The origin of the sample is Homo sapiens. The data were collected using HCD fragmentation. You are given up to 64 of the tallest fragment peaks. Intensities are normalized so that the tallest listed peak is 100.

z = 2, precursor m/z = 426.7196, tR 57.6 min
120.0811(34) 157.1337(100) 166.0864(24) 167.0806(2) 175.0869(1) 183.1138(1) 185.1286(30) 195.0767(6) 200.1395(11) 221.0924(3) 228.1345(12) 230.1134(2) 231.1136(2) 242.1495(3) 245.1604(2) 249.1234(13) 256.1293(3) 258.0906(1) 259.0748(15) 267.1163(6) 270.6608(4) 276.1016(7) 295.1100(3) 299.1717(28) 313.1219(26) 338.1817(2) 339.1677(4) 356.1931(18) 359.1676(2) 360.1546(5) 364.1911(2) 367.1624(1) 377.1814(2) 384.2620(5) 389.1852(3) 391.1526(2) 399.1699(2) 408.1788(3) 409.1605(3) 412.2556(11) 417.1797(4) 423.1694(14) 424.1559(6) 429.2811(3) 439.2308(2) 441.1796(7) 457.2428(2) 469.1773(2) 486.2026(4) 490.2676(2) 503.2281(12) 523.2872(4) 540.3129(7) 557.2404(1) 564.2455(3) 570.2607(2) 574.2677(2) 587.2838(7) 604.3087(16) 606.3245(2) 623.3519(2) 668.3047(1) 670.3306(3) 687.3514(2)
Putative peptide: AINLQM[Oxidation]F
Probability: 98%
Other candidates: n/a
Modified residues: oxidation on M6 | Calculated monoisotopic mass: 851.4211 Da | Precursor mass error: +4.1 ppm | Bond coverage: 5 of 6 | Protein match: RUN and FYVE domain-containing protein 1 (RUFY1, Q96T51) | Protein positions: 461-467 | Protein's organism: Homo sapiens | Stretches of unproven order: A1-I2
Interpreted peaks:
120.0811 imm. F
157.1337 a2
166.0864 y1
185.1286 b2
200.1395 internal-IN-CO
228.1345 internal-IN
242.1495 internal-LQ
249.1234 y2-CH4SO
276.1016 internal-QM[Oxidation]
295.1100 y2-H2O
299.1717 b3
313.1219 y2
356.1931 internal-NLQ
377.1814 y3-CH4SO
384.2620 a4
389.1852 internal-LQM[Oxidation]
412.2556 b4
423.1694 y3-H2O
424.1559 y3-NH3
441.1796 y3
490.2676 y4-CH4SO
503.2281 internal-NLQM[Oxidation]
523.2872 b5-NH3
540.3129 b5
604.3087 y5-CH4SO
623.3519 b6-CH4SO
668.3047 y5
687.3514 b6